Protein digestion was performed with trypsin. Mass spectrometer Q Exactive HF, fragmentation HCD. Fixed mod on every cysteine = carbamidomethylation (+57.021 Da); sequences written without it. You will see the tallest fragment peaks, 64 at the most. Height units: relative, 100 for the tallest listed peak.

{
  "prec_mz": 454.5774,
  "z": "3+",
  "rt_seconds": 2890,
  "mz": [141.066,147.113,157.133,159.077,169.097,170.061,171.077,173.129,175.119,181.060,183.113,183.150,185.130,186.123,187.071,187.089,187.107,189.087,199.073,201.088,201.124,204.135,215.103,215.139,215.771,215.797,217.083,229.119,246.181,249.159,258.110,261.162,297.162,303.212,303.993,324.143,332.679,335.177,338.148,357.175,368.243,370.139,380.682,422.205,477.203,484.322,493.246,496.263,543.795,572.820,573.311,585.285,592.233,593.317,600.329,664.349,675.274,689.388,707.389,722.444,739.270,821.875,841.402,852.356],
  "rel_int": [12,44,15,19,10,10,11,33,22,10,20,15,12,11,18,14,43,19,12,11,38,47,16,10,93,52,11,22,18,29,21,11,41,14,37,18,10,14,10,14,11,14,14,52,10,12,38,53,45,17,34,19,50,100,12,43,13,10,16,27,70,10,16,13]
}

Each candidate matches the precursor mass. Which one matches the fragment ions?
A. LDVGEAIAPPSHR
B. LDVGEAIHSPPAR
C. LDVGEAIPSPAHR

A; LDVGEAIAPPSHR. Matching the b and y ions to the spectrum gives 8 for A, 5 for B and 5 for C.

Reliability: near certain
Fragment ions: 175.119 (y1), 201.124 (a2), 229.119 (b2), 258.110 (int. GEA), 297.162 (y5^2+), 332.679 (y6^2+), 357.175 (int. VGEA), 496.263 (y4), 585.285 (b6), 593.317 (y5), 664.349 (y6)